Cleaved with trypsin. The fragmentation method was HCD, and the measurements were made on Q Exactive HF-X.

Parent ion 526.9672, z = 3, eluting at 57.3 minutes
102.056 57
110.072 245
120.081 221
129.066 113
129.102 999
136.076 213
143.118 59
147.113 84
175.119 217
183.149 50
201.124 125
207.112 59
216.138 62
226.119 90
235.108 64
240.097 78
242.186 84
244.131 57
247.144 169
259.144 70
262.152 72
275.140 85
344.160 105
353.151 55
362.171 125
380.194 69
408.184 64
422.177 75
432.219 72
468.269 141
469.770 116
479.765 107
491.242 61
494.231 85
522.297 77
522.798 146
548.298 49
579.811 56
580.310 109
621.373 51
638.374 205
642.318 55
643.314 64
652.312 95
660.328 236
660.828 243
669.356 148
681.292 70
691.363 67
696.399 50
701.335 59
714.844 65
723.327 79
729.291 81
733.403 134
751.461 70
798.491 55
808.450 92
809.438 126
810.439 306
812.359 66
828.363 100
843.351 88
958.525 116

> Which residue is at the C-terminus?
Lysine, K.

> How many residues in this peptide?
15 residues long.

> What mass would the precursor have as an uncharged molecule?
The calculation (m/z − 1.00728) × 3 returns 1577.880 Da.

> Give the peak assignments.
  147.113 y1
  491.242 y5
  691.363 y7
  958.525 y10
  479.765 y10^2
  548.298 y11^2
  669.356 y13^2
  733.403 y14^2
  242.186 b2
  621.373 b5
  129.102 y1-H2O
  201.124 y2-NH3
  102.056 immonium E
  110.072 immonium H

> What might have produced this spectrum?
1) IKIEHPGLSIGDTAK | high, 99%

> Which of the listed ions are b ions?
b2 and b5.

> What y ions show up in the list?
y1, y5, y7, y10, y11, y13 and y14.